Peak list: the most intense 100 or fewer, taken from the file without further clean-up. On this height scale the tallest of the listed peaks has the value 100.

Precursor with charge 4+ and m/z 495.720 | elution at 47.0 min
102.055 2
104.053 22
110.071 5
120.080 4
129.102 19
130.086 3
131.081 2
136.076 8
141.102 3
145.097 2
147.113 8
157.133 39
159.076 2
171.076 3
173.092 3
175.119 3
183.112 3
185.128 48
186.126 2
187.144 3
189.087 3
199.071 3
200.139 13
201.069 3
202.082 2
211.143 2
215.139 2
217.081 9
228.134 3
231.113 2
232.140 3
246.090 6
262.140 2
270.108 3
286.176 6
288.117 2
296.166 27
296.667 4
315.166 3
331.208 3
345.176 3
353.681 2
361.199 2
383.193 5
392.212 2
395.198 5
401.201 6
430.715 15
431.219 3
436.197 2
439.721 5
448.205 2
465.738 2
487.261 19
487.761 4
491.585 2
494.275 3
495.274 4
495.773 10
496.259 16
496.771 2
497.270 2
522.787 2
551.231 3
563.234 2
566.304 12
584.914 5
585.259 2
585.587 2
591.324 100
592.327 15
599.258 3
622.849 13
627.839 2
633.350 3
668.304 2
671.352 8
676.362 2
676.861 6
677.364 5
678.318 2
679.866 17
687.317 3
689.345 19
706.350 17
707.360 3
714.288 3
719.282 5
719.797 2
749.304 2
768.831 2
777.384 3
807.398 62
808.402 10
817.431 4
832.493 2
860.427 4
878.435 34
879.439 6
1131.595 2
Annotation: 147.11 (y1 +K), 262.14 (y2 +D), 448.21 (y4 +GE), 563.23 (y5 +D), 749.30 (y7 +AD), 719.28 (y13^2), 768.83 (y14^2 +V), 551.23 (y15^3 +D), 584.91 (y16^3 +T), 228.13 (b2 +NI), 129.10 (y1-H2O), 130.09 (y1-NH3), 200.14 (a2), 102.06 (immonium E), 110.07 (immonium H)
Best match: NITDVGHLEHDADDGEDK, 90%
Intensity explained: 10% | Backbone bonds with an ion: 9 of 17
Further peaks fit a co-eluting peptide: IATDPYVGR, charge 2, m/z 496.26; its peaks: 175.12 (y1), 185.13 (b2), 232.14 (y2), 286.18 (b3), 331.21 (y3), 401.20 (b4), 494.28 (y4), 591.32 (y5), 706.35 (y6), 807.40 (y7), 878.44 (y8)

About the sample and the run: Protease: trypsin. Acquisition details: instrument Orbitrap Exploris 480, fragmentation HCD.